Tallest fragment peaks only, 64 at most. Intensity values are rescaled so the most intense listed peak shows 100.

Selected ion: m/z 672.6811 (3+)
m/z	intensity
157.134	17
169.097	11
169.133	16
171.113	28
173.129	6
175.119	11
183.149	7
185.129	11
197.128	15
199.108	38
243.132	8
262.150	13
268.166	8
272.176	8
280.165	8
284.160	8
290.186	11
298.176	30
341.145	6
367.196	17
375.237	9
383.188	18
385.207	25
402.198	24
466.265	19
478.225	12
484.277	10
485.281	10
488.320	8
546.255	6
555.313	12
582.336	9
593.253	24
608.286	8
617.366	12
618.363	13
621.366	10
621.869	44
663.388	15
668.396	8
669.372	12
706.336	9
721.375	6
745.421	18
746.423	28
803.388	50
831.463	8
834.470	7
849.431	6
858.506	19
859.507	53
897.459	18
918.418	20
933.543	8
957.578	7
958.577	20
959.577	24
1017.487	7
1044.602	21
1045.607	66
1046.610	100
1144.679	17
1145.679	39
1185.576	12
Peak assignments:
175.119,y1 +R
485.281,y4 +PNV
582.336,y5 +P
669.372,y6 +S
897.459,y8 +PM
243.132,b2 +LE
Leading candidate: LELFLPENYPMSPPNVR
Reliability: 0.90
Formula: C93H142N22O26S
Calculated monoisotopic mass: 2015.0186 Da
Share of listed intensity explained: 6%
Cleavages seen: 6 of 16
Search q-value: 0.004
Protein's organism: Psylliodes chrysocephalus
Precursor neutral mass: 2015.021 Da
Probable co-eluting peptide: TPVSVLQELLSR, 2+, precursor 671.39. Ions: b2 199.108, y2 262.150, b3 298.176, y3 375.237, b4 385.207, b5 484.277, y4 488.320, y6 745.421, y7 858.506, y8 957.578, y9 1044.602

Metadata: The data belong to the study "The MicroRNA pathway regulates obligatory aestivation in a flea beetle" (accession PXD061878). Origin (species): Psylliodes chrysocephalus. Experimental condition: material: whole body, adult females (pool of 4). Protease for the digest: trypsin. Recorded with HCD fragmentation (instrument: Q Exactive).